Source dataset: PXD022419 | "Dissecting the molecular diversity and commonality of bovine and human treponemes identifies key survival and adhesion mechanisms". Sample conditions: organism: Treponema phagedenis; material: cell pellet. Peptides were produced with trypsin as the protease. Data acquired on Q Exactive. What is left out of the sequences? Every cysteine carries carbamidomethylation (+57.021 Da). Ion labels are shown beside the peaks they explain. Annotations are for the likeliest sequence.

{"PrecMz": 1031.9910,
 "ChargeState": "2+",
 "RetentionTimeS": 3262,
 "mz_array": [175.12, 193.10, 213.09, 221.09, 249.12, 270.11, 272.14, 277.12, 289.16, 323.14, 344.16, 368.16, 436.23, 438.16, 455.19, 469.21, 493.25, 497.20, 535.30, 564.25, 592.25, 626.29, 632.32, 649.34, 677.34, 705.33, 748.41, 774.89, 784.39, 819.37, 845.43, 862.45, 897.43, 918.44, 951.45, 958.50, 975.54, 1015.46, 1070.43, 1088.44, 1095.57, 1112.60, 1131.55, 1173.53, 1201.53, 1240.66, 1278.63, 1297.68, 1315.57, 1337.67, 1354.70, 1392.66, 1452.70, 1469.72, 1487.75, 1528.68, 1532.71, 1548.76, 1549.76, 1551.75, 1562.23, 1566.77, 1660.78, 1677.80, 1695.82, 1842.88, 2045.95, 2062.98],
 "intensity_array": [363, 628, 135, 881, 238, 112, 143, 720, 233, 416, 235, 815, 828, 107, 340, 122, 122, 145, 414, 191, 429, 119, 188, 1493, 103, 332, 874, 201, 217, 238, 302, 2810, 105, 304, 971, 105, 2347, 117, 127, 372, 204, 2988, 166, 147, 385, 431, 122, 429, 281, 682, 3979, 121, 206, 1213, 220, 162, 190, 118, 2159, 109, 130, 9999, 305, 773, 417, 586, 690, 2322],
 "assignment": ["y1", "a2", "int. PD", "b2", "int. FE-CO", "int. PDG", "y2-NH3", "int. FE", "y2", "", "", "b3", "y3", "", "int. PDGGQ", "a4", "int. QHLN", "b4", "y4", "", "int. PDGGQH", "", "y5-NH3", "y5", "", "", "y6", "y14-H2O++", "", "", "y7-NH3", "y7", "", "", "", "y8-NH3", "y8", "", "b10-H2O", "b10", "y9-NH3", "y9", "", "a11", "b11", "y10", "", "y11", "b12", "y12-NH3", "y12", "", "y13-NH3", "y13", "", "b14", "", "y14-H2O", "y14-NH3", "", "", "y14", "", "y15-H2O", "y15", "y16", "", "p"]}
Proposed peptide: GYFEPDGGQHLNVNVFNR
Estimated probability: 99%
Other contenders: n/a
Mods: none; Chemical formula: C92H131N27O28; Calculated mass: 2061.9657 Da; Bonds covered: 16 of 17; Protein: Formate acetyltransferase (pflB, A0AAE6IX37)